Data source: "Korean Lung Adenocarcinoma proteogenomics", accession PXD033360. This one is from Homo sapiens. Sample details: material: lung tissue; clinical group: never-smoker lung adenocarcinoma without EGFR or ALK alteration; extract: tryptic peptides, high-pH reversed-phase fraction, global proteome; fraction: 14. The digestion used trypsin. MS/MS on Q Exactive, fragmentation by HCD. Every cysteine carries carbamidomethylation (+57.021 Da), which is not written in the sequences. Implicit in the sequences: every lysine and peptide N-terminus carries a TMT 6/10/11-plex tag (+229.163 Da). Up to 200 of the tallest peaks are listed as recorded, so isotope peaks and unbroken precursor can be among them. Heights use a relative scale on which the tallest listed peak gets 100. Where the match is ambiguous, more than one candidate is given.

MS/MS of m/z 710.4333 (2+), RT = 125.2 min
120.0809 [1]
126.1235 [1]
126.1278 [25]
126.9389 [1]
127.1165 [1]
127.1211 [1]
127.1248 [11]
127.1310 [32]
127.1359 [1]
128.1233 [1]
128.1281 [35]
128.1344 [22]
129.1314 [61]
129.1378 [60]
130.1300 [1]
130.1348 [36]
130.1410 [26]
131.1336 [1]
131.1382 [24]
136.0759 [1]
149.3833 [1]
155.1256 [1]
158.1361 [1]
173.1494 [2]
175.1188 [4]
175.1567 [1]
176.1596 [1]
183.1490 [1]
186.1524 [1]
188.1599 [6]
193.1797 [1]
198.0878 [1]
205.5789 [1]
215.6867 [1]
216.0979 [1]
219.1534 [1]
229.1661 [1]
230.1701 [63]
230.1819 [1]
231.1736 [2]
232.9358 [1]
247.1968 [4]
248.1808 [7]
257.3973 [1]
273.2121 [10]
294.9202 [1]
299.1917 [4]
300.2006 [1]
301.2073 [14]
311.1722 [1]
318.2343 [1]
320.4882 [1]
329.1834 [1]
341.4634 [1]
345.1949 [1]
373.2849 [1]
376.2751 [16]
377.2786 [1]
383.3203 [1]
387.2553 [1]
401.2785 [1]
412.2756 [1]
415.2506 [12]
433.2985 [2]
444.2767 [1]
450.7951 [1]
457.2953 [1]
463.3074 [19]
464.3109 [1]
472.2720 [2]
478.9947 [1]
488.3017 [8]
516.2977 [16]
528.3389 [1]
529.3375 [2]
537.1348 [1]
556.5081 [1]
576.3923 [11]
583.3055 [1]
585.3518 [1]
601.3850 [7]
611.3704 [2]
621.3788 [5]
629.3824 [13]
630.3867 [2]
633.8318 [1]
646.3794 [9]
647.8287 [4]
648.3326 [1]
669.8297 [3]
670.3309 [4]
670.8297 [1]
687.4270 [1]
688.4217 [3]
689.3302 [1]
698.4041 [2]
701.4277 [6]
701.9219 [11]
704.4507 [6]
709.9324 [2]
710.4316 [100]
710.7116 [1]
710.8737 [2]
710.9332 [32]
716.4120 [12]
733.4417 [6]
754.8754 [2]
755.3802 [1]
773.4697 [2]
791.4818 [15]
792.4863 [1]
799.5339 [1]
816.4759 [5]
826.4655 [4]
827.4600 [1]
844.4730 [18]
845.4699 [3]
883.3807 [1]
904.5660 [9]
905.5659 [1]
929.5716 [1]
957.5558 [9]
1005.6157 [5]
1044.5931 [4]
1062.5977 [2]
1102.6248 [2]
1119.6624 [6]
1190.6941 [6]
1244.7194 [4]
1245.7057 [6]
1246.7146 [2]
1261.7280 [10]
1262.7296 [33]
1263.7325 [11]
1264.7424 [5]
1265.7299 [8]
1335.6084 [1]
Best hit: ANTLSQLSK
Probability correct: 99%
Elemental formula: C56[13C]8H112N14[15N]2O19; Calculated mass: 1418.8499 Da; Error: +1.5 ppm; Share of listed intensity explained: 80%; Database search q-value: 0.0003; Measured neutral mass: 1418.852 Da; Order not shown by the fragments: none
What each peak is: 376.2751 = y(1); 463.3074 = y(2); 576.3923 = y(3); 704.4507 = y(4); 791.4818 = y(5); 904.5660 = y(6); 1005.6157 = y(7); 1119.6624 = y(8); 301.2073 = b(1); 415.2506 = b(2); 516.2977 = b(3); 629.3824 = b(4); 716.4120 = b(5); 844.4730 = b(6); 957.5558 = b(7); 1044.5931 = b(8); 687.4270 = y(4)-NH3; 773.4697 = y(5)-H2O; 444.2767 = y(6)-NH3^2; 1102.6248 = y(8)-NH3; 611.3704 = b(4)-H2O; 698.4041 = b(5)-H2O; 826.4655 = b(6)-H2O; 273.2121 = a(1); 387.2553 = a(2); 488.3017 = a(3); 601.3850 = a(4); 688.4217 = a(5); 816.4759 = a(6); 701.4277 = precursor-H2O^2; 701.9219 = precursor-NH3^2; 710.4316 = precursor^2; 198.0878 = int(NT-H2O); 216.0979 = int(NT); 311.1722 = int(NTL-H2O); 329.1834 = int(NTL); 230.1701 = tag ion; 126.1235 = reporter ion; 126.1278 = reporter ion; 127.1211 = reporter ion; 127.1248 = reporter ion; 127.1310 = reporter ion; 127.1359 = reporter ion; 128.1233 = reporter ion; 128.1281 = reporter ion; 128.1344 = reporter ion; 129.1314 = reporter ion; 129.1378 = reporter ion; 130.1300 = reporter ion; 130.1348 = reporter ion; 130.1410 = reporter ion; 131.1336 = reporter ion; 131.1382 = reporter ion; 231.1736 = tag ion iso1; 377.2786 = y(1) iso1; 464.3109 = y(2) iso1; 630.3867 = b(4) iso1; 710.9332 = precursor^2 iso1; 792.4863 = y(5) iso1; 845.4699 = b(6) iso1; 905.5659 = y(6) iso1